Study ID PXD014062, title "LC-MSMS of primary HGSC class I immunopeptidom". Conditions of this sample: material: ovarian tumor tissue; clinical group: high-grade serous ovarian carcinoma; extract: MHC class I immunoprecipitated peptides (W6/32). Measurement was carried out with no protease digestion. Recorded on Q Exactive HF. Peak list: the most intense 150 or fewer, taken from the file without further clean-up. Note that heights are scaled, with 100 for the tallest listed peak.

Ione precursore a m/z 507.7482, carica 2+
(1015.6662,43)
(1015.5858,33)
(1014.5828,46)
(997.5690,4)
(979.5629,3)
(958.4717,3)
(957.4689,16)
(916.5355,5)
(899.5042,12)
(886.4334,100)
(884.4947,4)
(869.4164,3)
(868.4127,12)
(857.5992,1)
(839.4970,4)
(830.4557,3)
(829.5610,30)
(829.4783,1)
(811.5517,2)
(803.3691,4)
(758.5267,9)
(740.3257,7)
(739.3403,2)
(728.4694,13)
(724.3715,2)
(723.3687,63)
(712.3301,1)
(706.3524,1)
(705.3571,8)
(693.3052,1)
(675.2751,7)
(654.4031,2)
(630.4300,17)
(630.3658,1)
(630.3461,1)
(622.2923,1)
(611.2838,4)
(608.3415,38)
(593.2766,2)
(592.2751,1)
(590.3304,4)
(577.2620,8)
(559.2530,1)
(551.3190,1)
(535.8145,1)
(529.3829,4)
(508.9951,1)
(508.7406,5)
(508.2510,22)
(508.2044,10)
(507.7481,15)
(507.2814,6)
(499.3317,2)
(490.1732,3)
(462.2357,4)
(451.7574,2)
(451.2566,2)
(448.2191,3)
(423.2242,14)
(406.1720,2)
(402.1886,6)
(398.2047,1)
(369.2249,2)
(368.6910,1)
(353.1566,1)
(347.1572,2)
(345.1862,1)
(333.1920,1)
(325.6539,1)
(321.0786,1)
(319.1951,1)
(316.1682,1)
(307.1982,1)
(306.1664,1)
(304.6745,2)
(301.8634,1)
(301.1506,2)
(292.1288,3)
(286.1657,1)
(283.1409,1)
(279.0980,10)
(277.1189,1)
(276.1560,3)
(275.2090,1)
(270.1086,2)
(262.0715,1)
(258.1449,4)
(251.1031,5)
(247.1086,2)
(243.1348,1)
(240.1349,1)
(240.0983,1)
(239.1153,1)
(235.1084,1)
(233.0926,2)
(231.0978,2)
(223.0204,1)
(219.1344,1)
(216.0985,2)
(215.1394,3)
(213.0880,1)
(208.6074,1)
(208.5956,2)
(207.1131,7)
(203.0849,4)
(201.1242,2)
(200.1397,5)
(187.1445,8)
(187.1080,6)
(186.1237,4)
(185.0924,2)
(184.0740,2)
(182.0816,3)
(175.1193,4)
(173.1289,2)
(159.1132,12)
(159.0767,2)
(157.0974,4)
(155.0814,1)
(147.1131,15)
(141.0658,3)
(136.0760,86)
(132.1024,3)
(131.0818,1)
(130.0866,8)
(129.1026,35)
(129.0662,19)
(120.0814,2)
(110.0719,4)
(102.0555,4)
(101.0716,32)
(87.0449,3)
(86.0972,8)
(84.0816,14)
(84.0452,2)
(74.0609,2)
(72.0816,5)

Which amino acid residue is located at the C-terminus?
K = lysine.

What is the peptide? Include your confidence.
GAYDGKFEK, very high, 99%

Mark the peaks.
| m/z | ion |
|---|---|
| 84.0452 | E-H2O immonium |
| 84.0816 | K-NH3 immonium |
| 101.0716 | a2 |
| 102.0555 | E immonium |
| 120.0814 | F immonium |
| 129.0662 | b2 |
| 129.1026 | y1-H2O |
| 130.0866 | y1-NH3 |
| 136.0760 | Y immonium |
| 147.1131 | y1 |
| 186.1237 | GK internal |
| 207.1131 | AY-CO internal |
| 235.1084 | AY internal |
| 251.1031 | YD-CO internal |
| 258.1449 | y2-H2O |
| 276.1560 | y2 |
| 277.1189 | FE internal |
| 279.0980 | YD internal |
| 292.1288 | b3 |
| 301.1506 | DGK internal |
| 304.6745 | y5++ |
| 333.1920 | GKF internal |
| 423.2242 | y3 |
| 448.2191 | DGKF internal |
| 462.2357 | GKFE internal |
| 507.7481 | parent++ |
| 551.3190 | y4 |
| 590.3304 | y5-H2O |
| 592.2751 | b6 |
| 608.3415 | y5 |
| 705.3571 | y6-H2O |
| 723.3687 | y6 |
| 724.3715 | y6 iso1 |
| 739.3403 | b7 |
| 886.4334 | y7 |
| 957.4689 | y8 |
| 958.4717 | y8 iso1 |
Likely interfering peptide: SVAKTILKR, 2+, precursor 508.34. Ions: y1 175.1193, b2 187.1080, y4 529.3829, y5 630.4300, y6 758.5267, y7 829.5610